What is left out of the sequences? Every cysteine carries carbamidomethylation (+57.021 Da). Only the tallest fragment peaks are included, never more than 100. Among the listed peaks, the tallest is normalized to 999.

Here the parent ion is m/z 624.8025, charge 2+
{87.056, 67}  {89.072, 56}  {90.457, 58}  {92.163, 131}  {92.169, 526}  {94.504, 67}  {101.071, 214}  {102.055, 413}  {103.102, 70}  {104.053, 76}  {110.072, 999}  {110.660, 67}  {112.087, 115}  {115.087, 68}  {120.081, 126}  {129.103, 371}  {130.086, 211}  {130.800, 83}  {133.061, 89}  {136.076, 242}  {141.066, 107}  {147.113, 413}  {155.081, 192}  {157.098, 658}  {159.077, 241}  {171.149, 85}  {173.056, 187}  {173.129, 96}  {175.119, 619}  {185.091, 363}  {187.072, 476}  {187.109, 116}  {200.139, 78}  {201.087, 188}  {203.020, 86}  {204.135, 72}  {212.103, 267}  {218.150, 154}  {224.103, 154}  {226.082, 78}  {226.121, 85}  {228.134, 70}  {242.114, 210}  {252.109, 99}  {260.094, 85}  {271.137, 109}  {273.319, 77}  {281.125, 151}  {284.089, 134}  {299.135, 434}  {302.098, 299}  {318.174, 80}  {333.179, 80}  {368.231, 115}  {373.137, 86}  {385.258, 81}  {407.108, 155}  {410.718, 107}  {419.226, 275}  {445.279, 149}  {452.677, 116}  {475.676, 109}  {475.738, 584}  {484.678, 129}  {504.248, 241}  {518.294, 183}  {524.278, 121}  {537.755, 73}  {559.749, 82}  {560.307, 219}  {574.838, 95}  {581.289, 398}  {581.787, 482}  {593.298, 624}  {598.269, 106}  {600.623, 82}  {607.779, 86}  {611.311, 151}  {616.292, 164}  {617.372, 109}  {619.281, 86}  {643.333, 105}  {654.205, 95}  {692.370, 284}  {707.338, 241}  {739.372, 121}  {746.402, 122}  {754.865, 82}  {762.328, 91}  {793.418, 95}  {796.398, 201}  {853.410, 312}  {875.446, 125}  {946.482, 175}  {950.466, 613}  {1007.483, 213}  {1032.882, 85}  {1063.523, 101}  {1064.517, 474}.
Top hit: SPGGPGGGASYSVR, high
Elemental formula: C52H81N17O19 | Calculated mass: 1247.5895 Da | Explained intensity: 41% | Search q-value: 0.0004 | Observed mass: 1247.590 Da
Labelled peaks:
  112.087 imm R-17
  136.076 imm Y
  157.098 a2
  175.119 y1
  185.091 b2
  212.103 internal PGG
  224.103 b3-18
  242.114 b3
  271.137 a4
  281.125 b4-18
  299.135 b4
  475.738 y10^2+
  504.248 y11^2+
  524.278 y4
  581.289 y13^2+
  581.787 y13^2+ isotope
  593.298 y5-18
  611.311 y5
  616.292 precursor-17^2+
  739.372 y7
  796.398 y8
  853.410 y9
  950.466 y10
  1007.483 y11
  1064.517 y12

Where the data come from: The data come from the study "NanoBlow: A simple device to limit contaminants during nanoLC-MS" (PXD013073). Sample organism: Mus musculus. Experimental condition: material: brain tryptic digest; dose: 100 ng peptide injected. Digest: trypsin. The mass spectrometer used was Q Exactive, with HCD as the fragmentation method.